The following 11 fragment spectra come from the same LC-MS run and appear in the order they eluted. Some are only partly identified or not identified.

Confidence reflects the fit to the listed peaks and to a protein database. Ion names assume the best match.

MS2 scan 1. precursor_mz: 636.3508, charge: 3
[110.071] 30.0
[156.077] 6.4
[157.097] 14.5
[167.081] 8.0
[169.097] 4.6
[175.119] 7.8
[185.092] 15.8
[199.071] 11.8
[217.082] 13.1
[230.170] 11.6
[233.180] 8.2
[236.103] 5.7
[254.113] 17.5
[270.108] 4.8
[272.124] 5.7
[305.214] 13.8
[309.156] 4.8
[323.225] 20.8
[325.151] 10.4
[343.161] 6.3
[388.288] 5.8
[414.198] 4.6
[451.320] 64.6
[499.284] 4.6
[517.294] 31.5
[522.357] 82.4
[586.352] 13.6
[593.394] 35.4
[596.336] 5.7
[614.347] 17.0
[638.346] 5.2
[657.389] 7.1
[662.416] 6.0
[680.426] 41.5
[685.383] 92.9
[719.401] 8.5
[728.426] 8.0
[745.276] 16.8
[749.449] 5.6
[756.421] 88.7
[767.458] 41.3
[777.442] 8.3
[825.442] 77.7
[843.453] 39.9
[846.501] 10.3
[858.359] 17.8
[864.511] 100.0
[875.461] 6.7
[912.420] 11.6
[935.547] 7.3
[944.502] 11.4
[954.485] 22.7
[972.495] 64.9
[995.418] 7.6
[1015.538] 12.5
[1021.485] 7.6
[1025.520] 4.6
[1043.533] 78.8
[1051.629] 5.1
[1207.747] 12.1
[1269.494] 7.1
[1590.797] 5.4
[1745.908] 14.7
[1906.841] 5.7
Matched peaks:
451.320  y1 +K(tmtpro)
522.357  y2 +A
593.394  y3 +A
680.426  y4 +S
767.458  y5 +S
864.511  y6 +P
935.547  y7 +A
517.294  b2 +(tmtpro)-ET(-h2o)
614.347  b3 +P
685.383  b4 +A
756.421  b5 +A
843.453  b6 +S
972.495  b7 +E
1043.533  b8 +A
662.416  y4-H2O
749.449  y5-H2O
846.501  y6-H2O
638.346  y11-H2O++
499.284  b2-H2O
596.336  b3-H2O
825.442  b6-H2O
954.485  b7-H2O
1025.520  b8-H2O
586.352  a3
657.389  a4
728.426  a5
944.502  a7
1015.538  a8
157.097  internal-PS-CO
167.081  internal-PS-H2O
169.097  internal-PA
185.092  internal-PS
199.071  internal-SE-H2O
217.082  internal-SE
254.113  internal-PSS-H2O
272.124  internal-PSS
343.161  internal-APSS
414.198  internal-PSSAA
305.214  cleaved tag
Peptide call: (tmtpro)-ET(-h2o)PAASEAPSSAAK(tmtpro) - 0.60; (tmtpro)-E(-h2o)TPAASEAPSSAAK(tmtpro) - 0.25
From protein: Brain acid soluble protein 1 (Basp1, Q05175); Residues: 179-192; Precursor neutral mass: 1906.031 Da

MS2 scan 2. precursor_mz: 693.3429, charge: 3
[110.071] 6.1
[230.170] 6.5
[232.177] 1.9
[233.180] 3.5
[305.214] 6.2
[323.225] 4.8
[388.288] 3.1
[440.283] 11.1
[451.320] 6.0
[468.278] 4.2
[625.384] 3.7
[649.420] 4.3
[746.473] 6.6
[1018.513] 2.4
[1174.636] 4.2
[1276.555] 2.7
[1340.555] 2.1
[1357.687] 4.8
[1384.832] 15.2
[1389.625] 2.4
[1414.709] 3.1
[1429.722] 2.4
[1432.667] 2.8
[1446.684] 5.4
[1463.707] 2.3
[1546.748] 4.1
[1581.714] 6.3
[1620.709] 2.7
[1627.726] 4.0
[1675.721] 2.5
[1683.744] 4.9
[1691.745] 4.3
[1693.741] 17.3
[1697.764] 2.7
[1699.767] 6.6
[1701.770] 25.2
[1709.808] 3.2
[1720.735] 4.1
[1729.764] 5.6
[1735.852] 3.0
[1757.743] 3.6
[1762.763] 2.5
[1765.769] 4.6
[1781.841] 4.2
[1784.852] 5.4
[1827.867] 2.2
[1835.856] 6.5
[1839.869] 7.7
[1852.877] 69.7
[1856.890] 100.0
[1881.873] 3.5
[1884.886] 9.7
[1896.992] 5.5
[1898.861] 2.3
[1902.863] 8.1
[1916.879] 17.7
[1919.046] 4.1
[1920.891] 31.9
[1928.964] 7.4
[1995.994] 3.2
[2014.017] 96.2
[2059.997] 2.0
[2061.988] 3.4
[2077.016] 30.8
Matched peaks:
451.320  y1 +K(tmtpro)
625.384  y3 +SS
1463.707  y10
468.278  b1 +(tmtpro)-Y
1340.555  b8
1446.684  y10-NH3
1546.748  y11-CH4SO
1276.555  b8-CH4SO
440.283  a1
305.214  cleaved tag
Peptide call: (tmtpro)-YM(ox)C(cam)ENQATISSK(tmtpro) with a sodium ion in place of a proton (+21.982 Da) (unlocalised) - 0.25
Precursor neutral mass: 2077.007 Da

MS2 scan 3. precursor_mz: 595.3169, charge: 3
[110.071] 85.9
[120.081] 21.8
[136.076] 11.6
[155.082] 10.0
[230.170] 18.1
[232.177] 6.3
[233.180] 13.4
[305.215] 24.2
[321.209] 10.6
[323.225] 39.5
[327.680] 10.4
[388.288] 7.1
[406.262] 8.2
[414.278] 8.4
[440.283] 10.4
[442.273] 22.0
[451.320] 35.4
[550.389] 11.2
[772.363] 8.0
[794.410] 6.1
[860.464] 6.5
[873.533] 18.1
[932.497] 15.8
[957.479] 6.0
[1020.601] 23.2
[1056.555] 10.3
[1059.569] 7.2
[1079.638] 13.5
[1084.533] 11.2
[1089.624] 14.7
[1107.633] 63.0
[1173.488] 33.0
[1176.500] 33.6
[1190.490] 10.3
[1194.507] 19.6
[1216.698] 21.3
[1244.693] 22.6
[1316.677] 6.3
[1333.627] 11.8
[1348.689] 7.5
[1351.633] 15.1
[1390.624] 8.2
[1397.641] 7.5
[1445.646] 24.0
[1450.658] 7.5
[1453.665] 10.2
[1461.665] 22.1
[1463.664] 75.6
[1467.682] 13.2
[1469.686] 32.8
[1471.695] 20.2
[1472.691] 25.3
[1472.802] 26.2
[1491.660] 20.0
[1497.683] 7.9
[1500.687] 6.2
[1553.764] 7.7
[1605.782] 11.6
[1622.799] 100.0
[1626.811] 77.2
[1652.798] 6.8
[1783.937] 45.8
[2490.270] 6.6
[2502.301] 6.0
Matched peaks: -
Peptide call: not identified
Precursor neutral mass: 1782.929 Da

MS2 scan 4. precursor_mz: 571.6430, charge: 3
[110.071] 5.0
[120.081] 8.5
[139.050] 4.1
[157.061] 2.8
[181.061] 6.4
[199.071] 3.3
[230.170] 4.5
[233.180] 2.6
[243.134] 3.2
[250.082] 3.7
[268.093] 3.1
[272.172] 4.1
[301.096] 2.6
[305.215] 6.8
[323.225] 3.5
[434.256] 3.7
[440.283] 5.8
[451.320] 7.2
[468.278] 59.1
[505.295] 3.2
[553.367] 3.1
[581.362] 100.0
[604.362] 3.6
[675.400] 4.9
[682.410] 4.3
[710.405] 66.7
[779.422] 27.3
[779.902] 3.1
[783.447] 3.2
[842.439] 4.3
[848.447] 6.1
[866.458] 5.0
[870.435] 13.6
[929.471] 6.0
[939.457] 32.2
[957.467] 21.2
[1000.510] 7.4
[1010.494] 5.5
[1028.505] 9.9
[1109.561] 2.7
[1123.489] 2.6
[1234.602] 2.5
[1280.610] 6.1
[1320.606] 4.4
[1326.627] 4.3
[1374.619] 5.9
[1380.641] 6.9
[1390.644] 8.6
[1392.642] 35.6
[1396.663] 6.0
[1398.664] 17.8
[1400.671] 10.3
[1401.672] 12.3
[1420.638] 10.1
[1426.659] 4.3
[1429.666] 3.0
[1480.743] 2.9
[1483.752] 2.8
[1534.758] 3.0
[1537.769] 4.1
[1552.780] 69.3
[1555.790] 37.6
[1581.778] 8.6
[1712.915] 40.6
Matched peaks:
451.320  y1 +K(tmtpro)
1109.561  y7
434.256  b1 +(tmtpro)-E
505.295  b2 +A
604.362  b3 +V
675.400  b4 +A
957.467  b6 +ME(na)
939.457  b6-H2O
929.471  a6
1712.915  precursor
120.081  imm F
305.215  cleaved tag
Peptide call: (tmtpro)-EAVAMESFAK(tmtpro) plus a sodium ion in place of a proton (+21.982 Da), site not determined - 0.40
Precursor neutral mass: 1711.907 Da

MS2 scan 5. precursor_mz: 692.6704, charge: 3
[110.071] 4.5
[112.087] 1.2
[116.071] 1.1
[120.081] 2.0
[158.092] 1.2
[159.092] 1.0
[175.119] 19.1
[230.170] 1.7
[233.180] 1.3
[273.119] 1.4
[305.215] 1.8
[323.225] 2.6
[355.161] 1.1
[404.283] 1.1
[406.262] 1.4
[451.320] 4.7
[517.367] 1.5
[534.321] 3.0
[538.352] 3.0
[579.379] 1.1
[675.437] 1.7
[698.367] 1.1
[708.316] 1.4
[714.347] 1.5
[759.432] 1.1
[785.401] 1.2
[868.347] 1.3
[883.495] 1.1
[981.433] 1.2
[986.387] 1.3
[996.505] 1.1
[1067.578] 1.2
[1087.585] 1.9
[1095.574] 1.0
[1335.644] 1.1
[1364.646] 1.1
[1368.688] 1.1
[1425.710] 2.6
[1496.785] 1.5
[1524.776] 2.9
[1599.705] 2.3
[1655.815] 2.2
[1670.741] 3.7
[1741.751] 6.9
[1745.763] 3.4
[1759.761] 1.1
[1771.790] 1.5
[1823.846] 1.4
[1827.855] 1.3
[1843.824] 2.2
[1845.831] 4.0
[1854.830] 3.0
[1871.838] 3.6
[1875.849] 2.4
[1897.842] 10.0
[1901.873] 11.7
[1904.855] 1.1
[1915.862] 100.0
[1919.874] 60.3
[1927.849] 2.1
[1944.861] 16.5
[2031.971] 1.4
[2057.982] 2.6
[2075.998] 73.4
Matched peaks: -
Peptide call: no confident match
Precursor neutral mass: 2074.989 Da

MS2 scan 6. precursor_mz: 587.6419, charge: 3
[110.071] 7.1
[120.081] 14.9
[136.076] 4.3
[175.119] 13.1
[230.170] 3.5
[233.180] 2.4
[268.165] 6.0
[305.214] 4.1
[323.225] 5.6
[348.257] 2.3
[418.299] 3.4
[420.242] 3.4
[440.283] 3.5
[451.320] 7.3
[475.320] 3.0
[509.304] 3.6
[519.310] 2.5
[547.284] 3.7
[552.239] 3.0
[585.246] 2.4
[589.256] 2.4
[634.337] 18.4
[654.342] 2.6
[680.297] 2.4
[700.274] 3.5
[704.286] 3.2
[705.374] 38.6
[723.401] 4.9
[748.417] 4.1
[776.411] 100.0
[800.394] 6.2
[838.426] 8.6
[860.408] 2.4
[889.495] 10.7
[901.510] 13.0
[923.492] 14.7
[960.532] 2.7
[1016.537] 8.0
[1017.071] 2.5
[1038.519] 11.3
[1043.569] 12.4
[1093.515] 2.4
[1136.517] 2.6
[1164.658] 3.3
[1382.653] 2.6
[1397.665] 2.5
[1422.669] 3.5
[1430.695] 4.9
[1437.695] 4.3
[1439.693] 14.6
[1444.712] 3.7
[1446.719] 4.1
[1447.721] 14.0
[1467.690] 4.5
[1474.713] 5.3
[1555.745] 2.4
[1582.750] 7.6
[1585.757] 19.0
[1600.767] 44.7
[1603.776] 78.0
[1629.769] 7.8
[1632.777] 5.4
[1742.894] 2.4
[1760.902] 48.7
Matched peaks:
175.119  y1 +R
547.284  y5
901.510  y8 +IIQ
1038.519  y9 +D(na)
509.304  b2 +(tmtpro)-GF
723.401  b4 +VD
860.408  b5 +D(na)
1136.517  y10-NH3
1382.653  y12-NH3
1760.902  precursor
120.081  imm F
305.214  cleaved tag
Peptide call: (tmtpro)-GFVDDIIQPSSTR + a sodium ion in place of a proton (+21.982 Da) (site open) - 0.35
Precursor neutral mass: 1759.904 Da

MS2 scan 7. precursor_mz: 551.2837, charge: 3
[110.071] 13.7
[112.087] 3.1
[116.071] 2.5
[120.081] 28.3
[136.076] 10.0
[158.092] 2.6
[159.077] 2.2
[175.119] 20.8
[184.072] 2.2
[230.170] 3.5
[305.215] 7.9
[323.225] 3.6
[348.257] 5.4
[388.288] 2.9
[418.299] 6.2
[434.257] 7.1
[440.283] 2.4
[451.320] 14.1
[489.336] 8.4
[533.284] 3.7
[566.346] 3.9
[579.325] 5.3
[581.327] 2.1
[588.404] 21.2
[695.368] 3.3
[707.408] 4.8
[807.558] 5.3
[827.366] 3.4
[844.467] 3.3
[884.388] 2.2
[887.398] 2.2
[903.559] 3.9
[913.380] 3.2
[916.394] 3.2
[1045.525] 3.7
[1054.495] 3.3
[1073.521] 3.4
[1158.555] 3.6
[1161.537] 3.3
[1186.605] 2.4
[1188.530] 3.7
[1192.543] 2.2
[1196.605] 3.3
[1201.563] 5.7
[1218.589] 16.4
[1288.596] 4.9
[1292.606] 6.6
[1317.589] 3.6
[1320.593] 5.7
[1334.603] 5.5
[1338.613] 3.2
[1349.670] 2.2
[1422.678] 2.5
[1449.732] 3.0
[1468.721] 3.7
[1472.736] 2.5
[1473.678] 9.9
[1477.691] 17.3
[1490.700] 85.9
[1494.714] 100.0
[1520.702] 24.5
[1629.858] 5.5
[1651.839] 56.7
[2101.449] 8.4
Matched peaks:
175.119  y1 +R
579.325  y4 +LYQ
1218.589  y9
434.257  b1 +(tmtpro)-E
581.327  b2 +F
695.368  b3 +N
1073.521  b6 +LNE(na)
1186.605  b7 +L
1349.670  b8 +Y
158.092  y1-NH3
827.366  y6-NH3
1054.495  y8-NH3
1201.563  y9-NH3
1045.525  a6
1651.839  precursor
112.087  imm R-NH3
120.081  imm F
136.076  imm Y
305.215  cleaved tag
Peptide call: (tmtpro)-EFNLNELYQR with a sodium ion in place of a proton (+21.982 Da); the site is not settled - 0.90
From protein: Thioredoxin-related transmembrane protein 2 (Tmx2, Q5XIK2); Residues: 254-263; Precursor neutral mass: 1650.829 Da

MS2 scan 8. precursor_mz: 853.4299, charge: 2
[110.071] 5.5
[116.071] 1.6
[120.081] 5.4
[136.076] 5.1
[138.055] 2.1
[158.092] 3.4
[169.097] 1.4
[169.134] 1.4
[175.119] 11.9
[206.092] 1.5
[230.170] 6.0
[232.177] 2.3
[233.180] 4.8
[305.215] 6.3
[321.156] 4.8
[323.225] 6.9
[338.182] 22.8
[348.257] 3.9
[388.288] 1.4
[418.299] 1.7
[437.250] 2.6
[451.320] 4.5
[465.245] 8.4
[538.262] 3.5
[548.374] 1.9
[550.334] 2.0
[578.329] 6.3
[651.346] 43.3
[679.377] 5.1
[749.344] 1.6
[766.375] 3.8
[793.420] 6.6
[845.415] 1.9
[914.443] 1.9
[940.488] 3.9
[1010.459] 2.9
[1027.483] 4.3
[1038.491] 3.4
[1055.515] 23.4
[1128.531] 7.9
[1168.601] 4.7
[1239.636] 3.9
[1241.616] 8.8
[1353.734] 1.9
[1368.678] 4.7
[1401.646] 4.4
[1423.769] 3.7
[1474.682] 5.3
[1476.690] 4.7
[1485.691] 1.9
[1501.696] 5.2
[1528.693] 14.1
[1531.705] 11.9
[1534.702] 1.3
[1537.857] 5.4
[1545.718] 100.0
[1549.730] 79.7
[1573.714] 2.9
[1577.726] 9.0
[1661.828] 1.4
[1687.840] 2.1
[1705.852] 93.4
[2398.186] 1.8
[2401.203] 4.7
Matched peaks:
175.119  y1 +R
338.182  y2 +Y
538.262  y4 +AE
651.346  y5 +L
766.375  y6 +D
1027.483  y8 +NF
1128.531  y9 +T
1241.616  y10 +L
465.245  b1 +(tmtpro)-C(cam)
578.329  b2 +L
679.377  b3 +T
793.420  b4 +N
940.488  b5 +F
1055.515  b6 +D
1168.601  b7 +L
1239.636  b8 +A
1368.678  b9 +E
158.092  y1-NH3
321.156  y2-NH3
749.344  y6-NH3
1010.459  y8-NH3
1038.491  b6-NH3
437.250  a1
550.334  a2
1705.852  precursor
120.081  imm F
136.076  imm Y
305.215  cleaved tag
Peptide call: (tmtpro)-C(cam)LTNFDLAEYR - 0.99
Mods: a TMTpro tag on the N-terminus and carbamidomethylation on C1; Molecular formula: C69[13C]7H117N17[15N]2O23S; Matched intensity: 49%; Bond coverage: 10 of 10; From protein: Unconventional myosin-Va (Myo5a, Q9QYF3); Residues: 1562-1572; Precursor neutral mass: 1704.845 Da; Order not fixed by the main ion series: none

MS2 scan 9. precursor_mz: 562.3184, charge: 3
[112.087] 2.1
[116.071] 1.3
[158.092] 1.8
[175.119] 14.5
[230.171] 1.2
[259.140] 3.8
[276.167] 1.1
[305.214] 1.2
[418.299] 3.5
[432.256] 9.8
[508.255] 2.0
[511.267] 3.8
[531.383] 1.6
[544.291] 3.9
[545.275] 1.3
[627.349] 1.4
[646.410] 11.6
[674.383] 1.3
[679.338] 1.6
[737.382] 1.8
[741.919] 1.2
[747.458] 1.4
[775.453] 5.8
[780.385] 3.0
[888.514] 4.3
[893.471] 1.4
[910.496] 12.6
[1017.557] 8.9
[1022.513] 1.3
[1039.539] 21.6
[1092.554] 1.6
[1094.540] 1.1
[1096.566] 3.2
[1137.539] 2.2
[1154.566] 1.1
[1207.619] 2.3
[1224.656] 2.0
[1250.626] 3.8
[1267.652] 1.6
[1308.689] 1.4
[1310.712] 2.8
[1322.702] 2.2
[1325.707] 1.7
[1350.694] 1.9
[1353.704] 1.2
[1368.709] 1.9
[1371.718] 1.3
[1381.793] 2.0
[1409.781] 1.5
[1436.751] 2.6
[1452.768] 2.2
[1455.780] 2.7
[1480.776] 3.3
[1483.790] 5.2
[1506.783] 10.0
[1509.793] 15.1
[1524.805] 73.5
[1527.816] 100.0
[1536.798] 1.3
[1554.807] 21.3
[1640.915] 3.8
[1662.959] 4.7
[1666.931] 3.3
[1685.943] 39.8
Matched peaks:
175.119  y1 +R
276.167  y2 +T
432.256  y4 +GV
674.383  y6 +LE
888.514  y8 +LT
1039.539  y9 +E(na)
1154.566  y10 +D
1267.652  y11 +L
418.299  b1 +(tmtpro)-L
531.383  b2 +L
646.410  b3 +D
1310.712  b9
1409.781  b10 +V
158.092  y1-NH3
259.140  y2-NH3
1022.513  y9-NH3
511.267  y9-H2O++
1137.539  y10-NH3
1250.626  y11-NH3
1381.793  a10
112.087  imm R-NH3
305.214  cleaved tag
Peptide call: (tmtpro)-LLDELTLEGVTR plus a sodium ion in place of a proton (+21.982 Da), site not determined - 0.90
From protein: NAD-dependent protein deacetylase sirtuin-2 (Sirt2, Q5RJQ4); Residues: 21-32; Precursor neutral mass: 1683.933 Da

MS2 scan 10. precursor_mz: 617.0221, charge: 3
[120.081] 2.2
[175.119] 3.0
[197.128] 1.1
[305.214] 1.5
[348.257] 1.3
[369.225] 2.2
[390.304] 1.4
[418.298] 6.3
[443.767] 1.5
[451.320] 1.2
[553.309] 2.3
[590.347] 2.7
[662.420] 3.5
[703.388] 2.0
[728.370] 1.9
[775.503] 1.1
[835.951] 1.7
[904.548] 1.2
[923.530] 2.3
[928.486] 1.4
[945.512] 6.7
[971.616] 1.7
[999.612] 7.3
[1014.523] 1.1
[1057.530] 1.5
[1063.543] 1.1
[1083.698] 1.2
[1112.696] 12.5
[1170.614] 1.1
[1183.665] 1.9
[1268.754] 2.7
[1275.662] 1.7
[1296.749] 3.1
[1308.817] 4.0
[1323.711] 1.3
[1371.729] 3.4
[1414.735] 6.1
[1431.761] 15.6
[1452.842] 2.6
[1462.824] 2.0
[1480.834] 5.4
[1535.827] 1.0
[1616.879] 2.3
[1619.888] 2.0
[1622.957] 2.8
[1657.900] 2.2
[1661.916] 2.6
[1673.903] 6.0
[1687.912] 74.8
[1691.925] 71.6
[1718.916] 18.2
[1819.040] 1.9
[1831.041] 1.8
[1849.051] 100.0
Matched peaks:
175.119  y1 +R
369.225  y3 +PP
553.309  y5 +PS
923.530  y9
1431.761  y13
418.298  b1 +(tmtpro)-I
662.420  b3 +PF
775.503  b4 +L
1183.665  b8
1296.749  b9 +L
1480.834  b11 +PS
1057.530  y10-NH3
1170.614  y11-NH3
1414.735  y13-NH3
1462.824  b11-H2O
390.304  a1
1268.754  a9
1452.842  a11
1849.051  precursor
120.081  imm F
305.214  cleaved tag
Peptide call: (tmtpro)-IPFLESLGLPSPPR with a sodium ion in place of a proton (+21.982 Da); the site is not settled - 0.40
Precursor neutral mass: 1848.044 Da

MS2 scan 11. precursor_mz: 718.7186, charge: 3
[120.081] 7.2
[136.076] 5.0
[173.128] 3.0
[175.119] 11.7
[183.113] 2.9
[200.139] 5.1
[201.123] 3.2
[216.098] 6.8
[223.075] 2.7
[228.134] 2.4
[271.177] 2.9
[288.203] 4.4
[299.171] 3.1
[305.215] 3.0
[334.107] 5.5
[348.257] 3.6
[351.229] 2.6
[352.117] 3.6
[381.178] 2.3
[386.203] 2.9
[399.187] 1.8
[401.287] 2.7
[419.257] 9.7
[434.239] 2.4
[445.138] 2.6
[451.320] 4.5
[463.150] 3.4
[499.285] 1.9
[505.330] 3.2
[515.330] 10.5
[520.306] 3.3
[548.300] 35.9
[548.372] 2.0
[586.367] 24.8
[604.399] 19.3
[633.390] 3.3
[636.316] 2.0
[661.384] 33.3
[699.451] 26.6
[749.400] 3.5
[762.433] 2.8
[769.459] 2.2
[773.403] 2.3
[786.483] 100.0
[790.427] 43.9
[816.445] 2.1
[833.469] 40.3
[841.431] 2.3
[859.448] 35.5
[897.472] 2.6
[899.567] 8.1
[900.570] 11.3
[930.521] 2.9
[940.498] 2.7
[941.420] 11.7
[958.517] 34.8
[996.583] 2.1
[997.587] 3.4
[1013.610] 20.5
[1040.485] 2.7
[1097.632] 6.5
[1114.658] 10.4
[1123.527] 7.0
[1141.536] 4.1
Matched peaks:
175.119  y1 +R
288.203  y2 +I
401.287  y3 +I
515.330  y4 +N
586.367  y5 +A
699.451  y6 +L
786.483  y7 +S
899.567  y8 +I
1013.610  y9 +N
1114.658  y10 +T
419.257  b1 +(tmtpro)-N
548.300  b2 +E
661.384  b3 +L
790.427  b4 +E
941.420  b5 +C(triox)
1040.485  b6 +V
1141.536  b7 +T
271.177  y2-NH3
769.459  y7-NH3
996.583  y9-NH3
1097.632  y10-NH3
859.448  y15-H2O++
773.403  b4-NH3
1123.527  b7-H2O
520.306  a2
633.390  a3
762.433  a4
173.128  internal-VT-CO
183.113  internal-VT-H2O
200.139  internal-NI-CO
201.123  internal-VT
216.098  internal-TN
228.134  internal-NI
299.171  internal-LAN
334.107  internal-C(triox)VT-H2O
352.117  internal-C(triox)VT
386.203  internal-SLAN
305.215  cleaved tag
Peptide call: (tmtpro)-NELEC(triox)VTNISLANIIR - 0.90
Mods: a TMTpro tag on the N-terminus and trioxidation on C5; Molecular formula: C84[13C]7H157N23[15N]2O32S; Matched intensity: 73%; Bond coverage: 15 of 15; From protein: Actin-binding protein WASF1 (Wasf1, Q5BJU7); Residues: 24-39; Precursor neutral mass: 2153.134 Da; Order not fixed by the main ion series: none

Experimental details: Organism(s): Rattus norvegicus. Sample details: material: hippocampus; time: aged (70 weeks old at start); tmt mix: ethanol gavage and water gavage rats; fraction: 1. Protease: trypsin. The spectra were recorded on Q Exactive HF.